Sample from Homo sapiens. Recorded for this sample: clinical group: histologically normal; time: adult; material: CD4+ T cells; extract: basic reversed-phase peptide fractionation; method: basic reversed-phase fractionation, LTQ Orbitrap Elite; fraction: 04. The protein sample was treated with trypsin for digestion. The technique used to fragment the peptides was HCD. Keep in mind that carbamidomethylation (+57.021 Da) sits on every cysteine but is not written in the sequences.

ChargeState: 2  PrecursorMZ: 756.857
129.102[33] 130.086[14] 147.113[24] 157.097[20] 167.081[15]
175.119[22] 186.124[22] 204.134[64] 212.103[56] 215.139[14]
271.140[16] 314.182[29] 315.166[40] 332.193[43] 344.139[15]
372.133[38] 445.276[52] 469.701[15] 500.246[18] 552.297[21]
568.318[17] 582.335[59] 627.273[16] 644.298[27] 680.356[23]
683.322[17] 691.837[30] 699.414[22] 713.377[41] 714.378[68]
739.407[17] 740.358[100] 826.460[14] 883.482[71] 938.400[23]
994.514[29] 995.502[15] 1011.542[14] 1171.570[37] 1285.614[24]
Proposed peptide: (carb)-SPNCQGLMHLQGK, almost certain
PTMs: carbamylation on the N-terminus
Calculated mass: 1511.6973 Da
Matched intensity: 61%
Bond coverage: 12 of 12
Stretches of unproven order: none
Peaks accounted for: y1-H2O at 129.10, y1-NH3 at 130.09, y1 at 147.11, y2-H2O at 186.12, y2 at 204.13, int(PN) at 212.10, y3-H2O at 314.18, y3-NH3 at 315.17, y3 at 332.19, int(PNC) at 372.13, y4 at 445.28, y5 at 582.34, y12-NH3++ at 683.32, y12++ at 691.84, y6 at 713.38, y7 at 826.46, y8 at 883.48, y9-NH3 at 994.51, y9 at 1011.54, y10 at 1171.57, y11 at 1285.61